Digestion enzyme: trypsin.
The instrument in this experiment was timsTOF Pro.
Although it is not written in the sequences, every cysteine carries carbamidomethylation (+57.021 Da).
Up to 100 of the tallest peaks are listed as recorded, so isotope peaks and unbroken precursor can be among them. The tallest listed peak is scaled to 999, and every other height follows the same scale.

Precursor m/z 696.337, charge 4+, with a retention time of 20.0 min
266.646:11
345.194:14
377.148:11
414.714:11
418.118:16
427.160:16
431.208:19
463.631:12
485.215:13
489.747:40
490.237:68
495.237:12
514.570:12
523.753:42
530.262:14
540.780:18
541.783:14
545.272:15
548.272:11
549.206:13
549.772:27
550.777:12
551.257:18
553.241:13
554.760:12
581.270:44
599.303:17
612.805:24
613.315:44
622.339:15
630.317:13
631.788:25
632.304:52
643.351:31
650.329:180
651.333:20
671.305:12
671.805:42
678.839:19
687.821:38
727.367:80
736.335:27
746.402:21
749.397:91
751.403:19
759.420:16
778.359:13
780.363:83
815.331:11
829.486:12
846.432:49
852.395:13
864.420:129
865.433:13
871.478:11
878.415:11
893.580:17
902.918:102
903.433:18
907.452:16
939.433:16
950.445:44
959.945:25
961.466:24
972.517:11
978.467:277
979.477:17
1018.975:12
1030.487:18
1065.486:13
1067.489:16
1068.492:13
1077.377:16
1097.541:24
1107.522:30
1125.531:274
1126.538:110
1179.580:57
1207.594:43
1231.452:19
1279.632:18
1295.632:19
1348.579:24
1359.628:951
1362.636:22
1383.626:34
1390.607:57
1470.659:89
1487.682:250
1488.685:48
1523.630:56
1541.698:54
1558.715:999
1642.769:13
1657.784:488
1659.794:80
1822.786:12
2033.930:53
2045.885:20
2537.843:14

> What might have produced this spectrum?
HPQSTVVDNFVAQPTDEGDEEGVRR, probability 99%

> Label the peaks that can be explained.
377.148 (int DNF); 489.747 (b9^2); 523.753 (y9^2); 551.257 (b5); 554.760 (b10-NH3^2); 581.270 (y10^2); 612.805 (b11^2); 631.788 (y11^2); 632.304 (b6-H2O); 650.329 (b6); 651.333 (b6 13C); 671.305 (y12-H2O^2); 671.805 (y12-NH3^2); 749.397 (b7); 778.359 (y21^3); 864.420 (b8); 902.918 (y16^2); 959.945 (y17^2); 978.467 (b9); 979.477 (b9 13C); 1097.541 (a10); 1107.522 (b10-H2O); 1125.531 (b10); 1126.538 (b10 13C); 1207.594 (b11-NH3); 1295.632 (b12); 1359.628 (y12); 1470.659 (y13-NH3); 1487.682 (y13); 1488.685 (y13 13C); 1541.698 (y14-NH3); 1558.715 (y14); 1657.784 (y15); 2033.930 (y18)

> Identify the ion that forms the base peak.
The peak at m/z 1558.715 belongs to y14, i.e. the last 14 residues (AQPTDEGDEEGVRR), charge 1+.

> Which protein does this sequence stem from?
Flagella associated protein (L917_16368, W2KEQ9), residues 151 to 175 (shared; other genes: 3).